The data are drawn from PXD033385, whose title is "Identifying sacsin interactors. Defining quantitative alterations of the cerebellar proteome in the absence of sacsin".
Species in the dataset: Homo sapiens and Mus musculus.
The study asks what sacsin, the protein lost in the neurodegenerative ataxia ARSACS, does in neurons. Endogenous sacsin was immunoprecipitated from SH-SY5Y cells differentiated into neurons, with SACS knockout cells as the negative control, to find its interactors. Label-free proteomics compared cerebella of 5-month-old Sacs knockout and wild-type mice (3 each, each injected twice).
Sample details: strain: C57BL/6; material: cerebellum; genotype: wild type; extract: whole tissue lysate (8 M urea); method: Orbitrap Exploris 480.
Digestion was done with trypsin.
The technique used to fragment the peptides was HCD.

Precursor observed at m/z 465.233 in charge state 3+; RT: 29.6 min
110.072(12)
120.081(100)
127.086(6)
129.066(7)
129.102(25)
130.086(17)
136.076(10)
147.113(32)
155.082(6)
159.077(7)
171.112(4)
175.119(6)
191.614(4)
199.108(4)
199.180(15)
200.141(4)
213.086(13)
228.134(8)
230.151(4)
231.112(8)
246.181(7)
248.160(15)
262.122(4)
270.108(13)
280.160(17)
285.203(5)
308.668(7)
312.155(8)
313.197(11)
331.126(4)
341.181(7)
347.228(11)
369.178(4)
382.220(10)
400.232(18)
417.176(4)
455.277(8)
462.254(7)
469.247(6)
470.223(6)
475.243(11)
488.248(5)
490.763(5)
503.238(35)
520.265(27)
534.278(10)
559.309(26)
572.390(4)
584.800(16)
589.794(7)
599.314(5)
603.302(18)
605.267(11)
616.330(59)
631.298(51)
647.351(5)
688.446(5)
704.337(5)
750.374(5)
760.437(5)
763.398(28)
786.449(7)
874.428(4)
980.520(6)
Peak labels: 147.113 is y1 | 248.160 is y2 | 347.228 is y3 | 462.254 is y4 | 559.309 is y5 | 280.160 is y5^2+ | 616.330 is y6 | 308.668 is y6^2+ | 763.398 is y7 | 313.197 is b3 | 400.232 is b4 | 503.238 is b5 | 631.298 is b6 | 129.102 is y1-18 | 130.086 is y1-17 | 230.151 is y2-18 | 874.428 is y8-17 | 382.220 is b4-18 | 191.614 is b4-18^2+ | 285.203 is a3 | 475.243 is a5 | 603.302 is a6 | 127.086 is internal GP-28 | 155.082 is internal GP | 213.086 is internal PD | 270.108 is internal GPD | 312.155 is internal PDV | 369.178 is internal GPDV | 417.176 is internal FGPD | 120.081 is imm. F
Candidate: RGVSCQFGPDVTK (confident)
Mods: none | Formula: C59H96N18O19S | Share of listed intensity explained: 69% | Bonds covered: 10 of 12 | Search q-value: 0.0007 | Observed mass: 1392.677 Da | Stretches of unproven order: R1-V3